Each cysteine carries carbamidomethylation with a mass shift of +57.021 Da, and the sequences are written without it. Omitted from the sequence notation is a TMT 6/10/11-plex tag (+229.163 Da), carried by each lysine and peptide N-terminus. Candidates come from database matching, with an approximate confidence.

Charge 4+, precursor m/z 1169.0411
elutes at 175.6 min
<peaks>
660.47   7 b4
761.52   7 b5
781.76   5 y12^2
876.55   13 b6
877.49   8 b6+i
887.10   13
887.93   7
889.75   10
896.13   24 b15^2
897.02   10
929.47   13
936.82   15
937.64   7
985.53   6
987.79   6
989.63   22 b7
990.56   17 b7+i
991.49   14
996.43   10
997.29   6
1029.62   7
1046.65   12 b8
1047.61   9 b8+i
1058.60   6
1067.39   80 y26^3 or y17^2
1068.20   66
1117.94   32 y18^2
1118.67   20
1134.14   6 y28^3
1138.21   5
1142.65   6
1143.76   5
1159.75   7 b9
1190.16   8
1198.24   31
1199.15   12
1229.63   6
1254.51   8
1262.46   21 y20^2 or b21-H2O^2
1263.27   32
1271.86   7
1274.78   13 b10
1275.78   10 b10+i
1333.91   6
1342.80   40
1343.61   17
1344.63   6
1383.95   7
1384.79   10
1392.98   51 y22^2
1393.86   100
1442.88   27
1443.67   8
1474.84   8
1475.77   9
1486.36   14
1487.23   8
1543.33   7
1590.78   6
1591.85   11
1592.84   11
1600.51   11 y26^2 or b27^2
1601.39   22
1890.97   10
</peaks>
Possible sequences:
* STELTDLGLDSLDNSVTCECTPEETDSSENNLHADFAK (good, 90%)
Formula: C187[13C]8H308N48[15N]2O78S2
Calculated mass: 4672.1322 Da
Precursor error: +0.7 ppm
Bond coverage: 11 of 37
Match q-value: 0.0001
From protein: Dedicator of cytokinesis protein 10 (DOCK10, Q96BY6)
Protein's organism: Homo sapiens
Measured neutral mass: 4672.135 Da
Residues whose order the peaks leave open: S1-L4, S11-S15, T17-C20, T21-D26, S27-K38

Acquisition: The sample comes from Homo sapiens. Sample details: run type: fraction series; strain: Jurkat; material: cells; health: T-cell acute lymphoblastic leukemia cell line; time: 4 hours; tmt channels: vehicle (DMSO) x3, ALV1 1 µM, ALV2 1 µM; fraction: 10. Peptides were produced with trypsin as the protease. Instrument: Orbitrap Fusion Lumos (fragmentation by CID). The fragment scans are low resolution (about ±0.5 m/z).